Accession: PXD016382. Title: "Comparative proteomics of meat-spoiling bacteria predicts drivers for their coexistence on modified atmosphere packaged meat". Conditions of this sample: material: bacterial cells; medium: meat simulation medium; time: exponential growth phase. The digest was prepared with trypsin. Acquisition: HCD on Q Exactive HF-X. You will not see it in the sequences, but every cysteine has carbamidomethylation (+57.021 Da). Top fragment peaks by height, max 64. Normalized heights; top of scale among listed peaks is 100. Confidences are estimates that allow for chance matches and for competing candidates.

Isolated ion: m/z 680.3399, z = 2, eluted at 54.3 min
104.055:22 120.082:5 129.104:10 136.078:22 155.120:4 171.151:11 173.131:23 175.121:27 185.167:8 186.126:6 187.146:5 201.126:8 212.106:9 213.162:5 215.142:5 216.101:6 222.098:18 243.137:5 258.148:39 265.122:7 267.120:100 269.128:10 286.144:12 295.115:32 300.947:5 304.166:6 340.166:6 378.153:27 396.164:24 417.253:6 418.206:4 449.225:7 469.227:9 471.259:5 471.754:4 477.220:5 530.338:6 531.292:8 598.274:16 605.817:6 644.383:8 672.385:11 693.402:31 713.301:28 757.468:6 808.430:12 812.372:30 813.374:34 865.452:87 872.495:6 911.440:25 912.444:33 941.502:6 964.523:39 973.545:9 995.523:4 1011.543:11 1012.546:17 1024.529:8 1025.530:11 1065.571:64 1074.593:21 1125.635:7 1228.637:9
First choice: MYTVGDYLLER (0.90)
PTMs: none
Matched intensity: 58%
Bond coverage: 10 of 10
Ion assignments: 175.121 [y1] | 304.166 [y2] | 417.253 [y3] | 530.338 [y4] | 693.402 [y5] | 808.430 [y6] | 865.452 [y7] | 964.523 [y8] | 1065.571 [y9] | 1228.637 [y10] | 295.115 [b2] | 396.164 [b3] | 605.817 [y10-H2O++] | 378.153 [b3-H2O] | 477.220 [b4-H2O] | 267.120 [a2] | 173.131 [internal-TV-CO] | 201.126 [internal-TV] | 215.142 [internal-LE-CO] | 243.137 [internal-LE] | 258.148 [internal-TVG] | 265.122 [internal-YT] | 104.055 [immonium M] | 136.078 [immonium Y]